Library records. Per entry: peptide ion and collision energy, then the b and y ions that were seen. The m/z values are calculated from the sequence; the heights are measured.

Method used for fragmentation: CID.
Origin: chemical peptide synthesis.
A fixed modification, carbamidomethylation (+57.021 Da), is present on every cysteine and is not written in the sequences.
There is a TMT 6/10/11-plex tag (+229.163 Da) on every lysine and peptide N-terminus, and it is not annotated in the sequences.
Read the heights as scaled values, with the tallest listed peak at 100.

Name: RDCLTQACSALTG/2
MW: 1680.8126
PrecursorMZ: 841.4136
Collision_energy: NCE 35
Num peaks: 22
386.271 2 b1
501.298 12 b2
502.263 6 b6++
537.782 4 b7++
608.271 3 y6
617.797 14 b8++
661.329 30 b3
679.308 3 y7
696.832 100 b10++
753.374 94 b11++
774.413 9 b4
803.898 28 b12++
807.367 2 y8
875.461 3 b5
908.414 2 y9
1003.519 8 b6
1074.556 8 b7
1181.529 3 y11
1234.587 2 b8
1321.619 2 b9
1392.656 5 b10
1505.740 2 b11

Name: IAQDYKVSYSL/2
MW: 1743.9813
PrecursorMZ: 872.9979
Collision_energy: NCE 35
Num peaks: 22
343.254 39 b1
414.291 14 b2
469.229 12 y4
542.350 25 b3
544.813 4 y7++
568.298 4 y5
589.353 47 b6++
602.327 4 y8++
638.887 61 b7++
657.377 100 b4
682.403 63 b8++
701.874 2 y10++
763.935 67 b9++
807.451 74 b10++
820.440 9 b5
925.556 11 y6
1088.619 75 y7
1177.698 5 b6
1203.646 14 y8
1276.767 4 b7
1331.704 12 y9
1402.742 32 y10

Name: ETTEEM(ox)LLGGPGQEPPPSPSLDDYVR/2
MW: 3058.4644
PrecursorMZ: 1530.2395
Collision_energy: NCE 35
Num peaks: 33
437.251 2 y3
552.278 5 y4
690.351 3 b4
780.389 1 y6
800.386 7 y14++
819.393 11 b5
934.445 1 y18++
964.473 13 y8
966.429 9 b6
1051.505 4 y9
1079.513 14 b7
1148.558 11 y10
1185.568 7 y22++
1192.597 20 b8
1245.611 18 y11
1249.618 11 b9
1300.613 2 y24++
1306.640 11 b10
1342.664 100 y12
1351.137 1 y25++
1403.693 2 b11
1460.714 2 b12
1471.706 8 y13
1588.773 4 b13
1599.765 2 y14
1656.786 4 y15
1717.815 35 b14
1753.839 11 y16
1810.861 7 y17
1814.868 4 b15
1867.882 22 y18
1911.921 4 b16
1980.966 5 y19

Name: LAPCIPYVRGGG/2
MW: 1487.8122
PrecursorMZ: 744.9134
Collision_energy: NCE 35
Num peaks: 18
343.254 40 b1
346.183 2 y4
414.291 48 b2
445.252 2 y5
573.790 4 y11++
608.315 1 y6
650.376 18 b9++
671.375 13 b4
678.887 3 b10++
705.368 28 y7
707.397 6 b11++
784.459 29 b5
818.452 5 y8
978.483 4 y9
1044.575 6 b7
1075.535 100 y10
1143.643 4 b8
1146.572 44 y11

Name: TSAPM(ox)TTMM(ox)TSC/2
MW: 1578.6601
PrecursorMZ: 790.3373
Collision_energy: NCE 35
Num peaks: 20
266.081 10 y2
331.218 5 b1
367.128 8 y3
418.250 20 b2
489.287 99 b3
514.164 12 y4
586.340 2 b4
645.204 26 y5
733.375 13 b5
746.252 18 y6
834.423 11 b6
847.299 9 y7
935.471 37 b7
1066.511 28 b8
1091.388 100 y9
1162.425 8 y10
1213.546 24 b9
1249.457 3 y11
1314.594 25 b10
1401.626 14 b11

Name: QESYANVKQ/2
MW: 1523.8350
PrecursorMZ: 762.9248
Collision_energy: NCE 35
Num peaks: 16
358.229 22 b1
359.226 3 y4++
487.271 36 b2
504.334 28 y2
574.303 14 b3
603.403 12 y3
689.890 100 b8++
717.446 20 y4
737.367 18 b4
788.483 23 y5
808.404 16 b5
922.447 24 b6
951.546 15 y6
1021.515 31 b7
1038.578 46 y7
1167.621 25 y8